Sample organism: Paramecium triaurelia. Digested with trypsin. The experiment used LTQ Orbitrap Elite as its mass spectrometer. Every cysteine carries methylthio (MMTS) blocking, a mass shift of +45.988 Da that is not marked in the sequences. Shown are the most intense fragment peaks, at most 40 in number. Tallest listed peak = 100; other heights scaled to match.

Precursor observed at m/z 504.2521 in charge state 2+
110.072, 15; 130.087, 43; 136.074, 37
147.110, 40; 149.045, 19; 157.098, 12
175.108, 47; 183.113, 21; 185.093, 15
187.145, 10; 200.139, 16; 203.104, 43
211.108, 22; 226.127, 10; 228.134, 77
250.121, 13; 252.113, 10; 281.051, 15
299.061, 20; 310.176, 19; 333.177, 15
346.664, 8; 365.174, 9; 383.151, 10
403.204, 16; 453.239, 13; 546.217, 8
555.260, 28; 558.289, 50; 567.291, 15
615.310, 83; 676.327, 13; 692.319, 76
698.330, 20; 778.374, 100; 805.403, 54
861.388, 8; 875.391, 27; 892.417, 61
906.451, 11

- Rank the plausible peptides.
  TTIHNMYK
ID confidence: 99%
Competing matches: -

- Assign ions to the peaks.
  imm. H at 110.07; y1-NH3 at 130.09; imm. Y at 136.07; a2 at 175.11; b2-H2O at 185.09; b2 at 203.10; y2 at 310.18; y5++ at 346.66; int(HNM) at 383.15; y6++ at 403.20; int(HNMY) at 546.22; y4 at 555.26; b5 at 567.29; y5 at 692.32; b6 at 698.33; y6 at 805.40; b7 at 861.39; y7 at 906.45

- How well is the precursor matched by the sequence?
  Using the theoretical m/z of 504.2526, one obtains an error of -0.9 ppm.

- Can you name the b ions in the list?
  b2, b5, b6 and b7.